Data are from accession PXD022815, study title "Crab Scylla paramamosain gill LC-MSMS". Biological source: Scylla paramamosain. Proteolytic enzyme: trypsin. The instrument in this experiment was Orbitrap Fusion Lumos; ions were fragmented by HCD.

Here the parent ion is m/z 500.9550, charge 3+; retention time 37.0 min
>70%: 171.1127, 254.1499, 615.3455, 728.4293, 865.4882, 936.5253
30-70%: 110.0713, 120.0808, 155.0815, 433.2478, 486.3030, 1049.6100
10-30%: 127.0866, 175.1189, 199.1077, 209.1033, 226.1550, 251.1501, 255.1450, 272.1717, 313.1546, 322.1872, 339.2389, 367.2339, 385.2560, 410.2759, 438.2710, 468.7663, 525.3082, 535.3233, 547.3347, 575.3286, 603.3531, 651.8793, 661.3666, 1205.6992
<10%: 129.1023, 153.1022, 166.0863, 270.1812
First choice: TPPGVLAHLETLPR
How sure: firm
Calculated mass: 1499.8460 Da | Precursor mass error: -1.9 ppm | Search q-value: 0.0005 | Specificity: one end was not made by the enzyme | Order not shown by the fragments: T1-P2, G4-V5
Fragment ions:
mz,ion
728.4293,y6
865.4882,y7
936.5253,y8
171.1127,a2
254.1499,internal PGV
615.3455,y5
155.0815,internal PG
110.0713,immonium H
486.3030,y4
1049.6100,y9
433.2478,y7(2+)
255.1450,y2-NH3
651.8793,y12(2+)
272.1717,y2
175.1189,y1
199.1077,b2
367.2339,internal PGVL
603.3531,y11(2+)
575.3286,internal PGVLAH
322.1872,internal LAH
438.2710,internal PGVLA
1205.6992,y11
127.0866,internal PG-CO
385.2560,y3
209.1033,internal AH
251.1501,internal HL
525.3082,y9(2+)
535.3233,internal PPGVLA
468.7663,y8(2+)
270.1812,internal GVL